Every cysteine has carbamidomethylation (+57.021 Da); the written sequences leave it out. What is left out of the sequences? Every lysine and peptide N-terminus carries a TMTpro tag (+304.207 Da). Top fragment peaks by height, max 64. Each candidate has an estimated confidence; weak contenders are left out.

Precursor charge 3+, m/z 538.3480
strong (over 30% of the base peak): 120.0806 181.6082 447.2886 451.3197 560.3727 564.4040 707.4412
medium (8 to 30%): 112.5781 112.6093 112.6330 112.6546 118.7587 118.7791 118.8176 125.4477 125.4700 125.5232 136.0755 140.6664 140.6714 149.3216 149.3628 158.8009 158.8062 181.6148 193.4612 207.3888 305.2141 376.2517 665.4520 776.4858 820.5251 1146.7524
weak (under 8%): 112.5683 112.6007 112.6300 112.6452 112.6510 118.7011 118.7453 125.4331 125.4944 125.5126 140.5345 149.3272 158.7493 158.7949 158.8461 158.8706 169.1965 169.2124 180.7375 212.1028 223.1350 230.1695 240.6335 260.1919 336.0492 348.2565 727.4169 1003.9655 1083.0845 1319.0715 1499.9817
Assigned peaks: 560.3727 -> b3 | 707.4412 -> b4 | 451.3197 -> y1 | 447.2886 -> b2 | 120.0806 -> imm(F) | 564.4040 -> y2 | 665.4520 -> y3 | 376.2517 -> b1 | 820.5251 -> b5 | 776.4858 -> y4-17 | 305.2141 -> tag ion | 348.2565 -> a1
First choice: AALFLQTLK
Confidence in the match: 99%
Modifications: only the fixed ones
Chemical formula: C64[13C]14H131N13[15N]4O18
Precursor mass error: +0.8 ppm
Share of listed intensity explained: 50%
Protein: Splicing factor, suppressor of white-apricot homolog (SFSWAP, Q12872)
Residues: 687-695
Species: Homo sapiens
Measured neutral mass: 1612.022 Da
Order not fixed by the main ion series: none

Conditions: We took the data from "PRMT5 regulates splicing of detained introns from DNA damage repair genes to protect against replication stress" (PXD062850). organism=Homo sapiens. Sample conditions: material: Merkel cell carcinoma cells. Digestion protease: trypsin. These are HCD spectra acquired on Orbitrap Eclipse.